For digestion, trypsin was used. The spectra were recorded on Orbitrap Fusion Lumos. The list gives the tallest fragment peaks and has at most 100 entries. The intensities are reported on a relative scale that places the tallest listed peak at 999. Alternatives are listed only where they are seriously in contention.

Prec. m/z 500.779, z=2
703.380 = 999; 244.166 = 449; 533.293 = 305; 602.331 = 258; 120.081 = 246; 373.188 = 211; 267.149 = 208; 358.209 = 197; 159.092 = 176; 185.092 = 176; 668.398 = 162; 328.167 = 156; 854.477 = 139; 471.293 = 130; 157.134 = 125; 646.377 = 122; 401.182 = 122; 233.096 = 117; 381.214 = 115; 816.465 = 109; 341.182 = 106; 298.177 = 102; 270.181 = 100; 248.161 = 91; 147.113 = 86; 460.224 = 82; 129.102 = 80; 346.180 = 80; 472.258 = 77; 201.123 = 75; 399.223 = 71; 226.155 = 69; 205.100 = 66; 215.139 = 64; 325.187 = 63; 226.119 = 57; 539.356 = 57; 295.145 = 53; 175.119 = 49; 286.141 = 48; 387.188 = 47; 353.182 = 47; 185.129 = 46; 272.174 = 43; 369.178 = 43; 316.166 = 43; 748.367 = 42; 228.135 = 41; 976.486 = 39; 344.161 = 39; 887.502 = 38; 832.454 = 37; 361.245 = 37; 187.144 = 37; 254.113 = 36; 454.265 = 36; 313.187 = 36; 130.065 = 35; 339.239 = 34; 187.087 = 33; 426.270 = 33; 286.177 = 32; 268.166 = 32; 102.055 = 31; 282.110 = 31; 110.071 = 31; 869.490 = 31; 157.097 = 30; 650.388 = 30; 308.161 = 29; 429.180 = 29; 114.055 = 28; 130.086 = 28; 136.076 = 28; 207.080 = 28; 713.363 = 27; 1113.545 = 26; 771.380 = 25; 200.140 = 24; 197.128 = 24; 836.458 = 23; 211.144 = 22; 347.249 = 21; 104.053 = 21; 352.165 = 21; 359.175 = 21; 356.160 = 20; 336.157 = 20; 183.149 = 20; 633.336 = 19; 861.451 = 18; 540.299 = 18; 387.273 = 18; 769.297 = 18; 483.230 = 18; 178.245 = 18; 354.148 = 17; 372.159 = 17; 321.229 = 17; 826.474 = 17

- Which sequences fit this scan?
  #1 [Acetyl]-AAITMLNPK - near certain, 99%

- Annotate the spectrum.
  Imm-M: 104.05
b1: 114.06
y1-H2O: 129.10
y1-NH3: 130.09
y1: 147.11
a2: 157.10
int(AI-CO): 157.13
b2: 185.09
int(AI): 185.13
int(IT-CO): 187.14
int(IT-H2O): 197.13
int(LN-CO): 200.14
int(TM-CO): 205.10
int(IT): 215.14
int(LN): 228.14
int(TM): 233.10
y2: 244.17
int(AIT-H2O): 268.17
a3: 270.18
int(AIT): 286.18
b3: 298.18
int(LNP): 325.19
int(ITM-H2O): 328.17
y3-NH3: 341.18
int(ITM): 346.18
y3: 358.21
int(MLN): 359.18
b4-H2O: 381.21
b4: 399.22
y4-NH3: 454.27
int(TMLN): 460.22
y4: 471.29
y5: 602.33
y6: 703.38
y7: 816.47
y8-H2O: 869.49
y8: 887.50
Looks chimeric with: KPISLEWIGDITK [z=3] - b2 226.16, y2 248.16, b3 339.24, y3 361.25, b4 426.27, y5 533.29, b5 539.36, y6 646.38, b6 668.40, y7 832.45, b7 854.48